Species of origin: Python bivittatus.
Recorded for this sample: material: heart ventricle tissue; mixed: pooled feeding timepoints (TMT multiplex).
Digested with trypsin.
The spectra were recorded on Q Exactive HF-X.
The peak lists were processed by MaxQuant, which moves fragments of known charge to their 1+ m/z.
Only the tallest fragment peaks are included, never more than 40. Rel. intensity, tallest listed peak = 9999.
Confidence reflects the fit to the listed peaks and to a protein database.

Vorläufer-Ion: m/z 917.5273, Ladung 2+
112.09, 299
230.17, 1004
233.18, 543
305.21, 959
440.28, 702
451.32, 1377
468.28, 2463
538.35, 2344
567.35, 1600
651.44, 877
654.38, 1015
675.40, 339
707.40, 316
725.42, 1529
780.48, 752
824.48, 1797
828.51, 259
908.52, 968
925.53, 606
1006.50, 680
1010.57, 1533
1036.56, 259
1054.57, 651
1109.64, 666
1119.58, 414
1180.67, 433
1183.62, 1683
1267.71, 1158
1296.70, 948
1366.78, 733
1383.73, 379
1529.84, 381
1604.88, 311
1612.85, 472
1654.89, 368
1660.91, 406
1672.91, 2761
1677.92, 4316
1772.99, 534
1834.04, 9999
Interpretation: (+304.21)-YVSAVTEEISK(+304.21)
P(correct): 99%
Formula: C70[13C]14H138N14[15N]4O26 | Mass error: +1.1 ppm | Matched intensity: 73% | Cleavages seen: 10 of 10 | Protein match: Protein ERGIC-53 (LMAN1, A0A9F2QVW3) | Organism: Python bivittatus | Precursor neutral mass: 1833.040 Da | Stretches of unproven order: none
Annotation: whole tag 305.21, a1+ 440.28, y1+ 451.32, b1+ 468.28, y2+ 538.35, b2+ 567.35, y3+ 651.44, b3+ 654.38, b4-H2O+ 707.40, b4+ 725.42, y4+ 780.48, b5+ 824.48, precursor-H2O++ 908.52, b6+ 925.53, y6+ 1010.57, b7-H2O+ 1036.56, b7+ 1054.57, y7+ 1109.64, y8+ 1180.67, b8+ 1183.62, y9+ 1267.71, b9+ 1296.70, y10+ 1366.78, b10+ 1383.73, precursor+ 1834.04